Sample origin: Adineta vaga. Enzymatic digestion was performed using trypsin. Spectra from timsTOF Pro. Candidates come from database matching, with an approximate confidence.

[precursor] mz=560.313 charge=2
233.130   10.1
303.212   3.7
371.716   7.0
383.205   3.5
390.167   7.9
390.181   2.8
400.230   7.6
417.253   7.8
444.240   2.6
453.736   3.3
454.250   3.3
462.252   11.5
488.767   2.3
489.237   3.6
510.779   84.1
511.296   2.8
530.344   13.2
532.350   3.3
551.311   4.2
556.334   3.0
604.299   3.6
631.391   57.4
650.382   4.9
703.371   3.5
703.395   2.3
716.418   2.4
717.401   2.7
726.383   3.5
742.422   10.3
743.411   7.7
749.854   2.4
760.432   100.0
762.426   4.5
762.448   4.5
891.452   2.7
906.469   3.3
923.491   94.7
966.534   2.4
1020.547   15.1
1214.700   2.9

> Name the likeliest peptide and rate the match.
VPYETLNKR - 0.99

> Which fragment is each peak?
y6 (760.432) | y7 (923.491) | y8^2 (510.779) | y5 (631.391) | y8 (1020.547) | y4 (530.344) | y7^2 (462.252) | y6-18 (742.422) | internal-PYE (390.167) | y3 (417.253) | y6-17 (743.411) | y3-17 (400.230) | y6-18^2 (371.716) | parent-18^2 (551.311) | y2 (303.212) | internal-PYETL (604.299) | b4 (489.237) | b6 (703.371) | y7-17^2 (453.736) | y7-17 (906.469)

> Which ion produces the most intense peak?
Ion: y6. m/z: 760.432. Corresponds to the last 6 residues (ETLNKR), charge 1+.

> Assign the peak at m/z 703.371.
For m/z 703.371, the assignment is b6: the first 6 residues (VPYETL), charge 1+.

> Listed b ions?
b4 and b6.

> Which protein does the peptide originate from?
E3 ubiquitin-protein transferase MAEA (EDS130_LOCUS2757, A0A813PSJ2, Adineta ricciae), residues 19 to 27 (not unique: other genes encoding it, 7).